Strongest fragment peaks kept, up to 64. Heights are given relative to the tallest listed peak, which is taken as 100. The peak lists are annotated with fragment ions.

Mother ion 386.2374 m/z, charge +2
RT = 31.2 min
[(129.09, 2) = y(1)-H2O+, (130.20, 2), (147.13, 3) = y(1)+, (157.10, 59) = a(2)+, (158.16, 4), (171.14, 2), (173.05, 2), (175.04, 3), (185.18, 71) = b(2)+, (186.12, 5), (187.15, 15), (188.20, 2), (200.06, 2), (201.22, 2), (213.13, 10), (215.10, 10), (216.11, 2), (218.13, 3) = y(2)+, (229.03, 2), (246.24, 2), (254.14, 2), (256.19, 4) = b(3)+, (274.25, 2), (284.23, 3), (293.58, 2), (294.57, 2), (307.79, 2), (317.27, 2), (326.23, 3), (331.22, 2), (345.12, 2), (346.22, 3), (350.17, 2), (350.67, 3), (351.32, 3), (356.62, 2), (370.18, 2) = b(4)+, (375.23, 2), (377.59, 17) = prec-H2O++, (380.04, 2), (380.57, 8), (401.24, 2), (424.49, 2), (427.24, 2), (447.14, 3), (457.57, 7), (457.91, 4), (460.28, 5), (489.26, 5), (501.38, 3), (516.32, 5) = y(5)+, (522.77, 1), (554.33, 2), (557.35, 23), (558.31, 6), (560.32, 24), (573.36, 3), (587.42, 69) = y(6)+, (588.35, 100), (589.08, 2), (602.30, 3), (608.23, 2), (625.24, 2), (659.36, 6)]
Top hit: ALANALAK
How sure: 99%
Formula: C34H62N10O10 | Calculated monoisotopic mass: 770.4650 Da | Intensity explained: 43% | Protein match: Kinesin motor domain-containing protein (AB1Y20_009661, A0AB34K2N5) | Protein positions: 560-567 | Taxon: Prymnesium parvum | Measured neutral mass: 770.460 Da | Order taken from the database: A1-L2, A5-L6

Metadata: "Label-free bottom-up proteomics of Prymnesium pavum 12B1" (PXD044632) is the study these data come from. Organism: Prymnesium parvum. The sample: strain: 12B1; material: lyophilized cell pellet; extract: tryptic peptides (urea/SDS lysate). Protein cleavage by trypsin. Data were collected with CID fragmentation on Orbitrap Fusion. Fragments were measured at unit resolution, so match them within 0.5 m/z.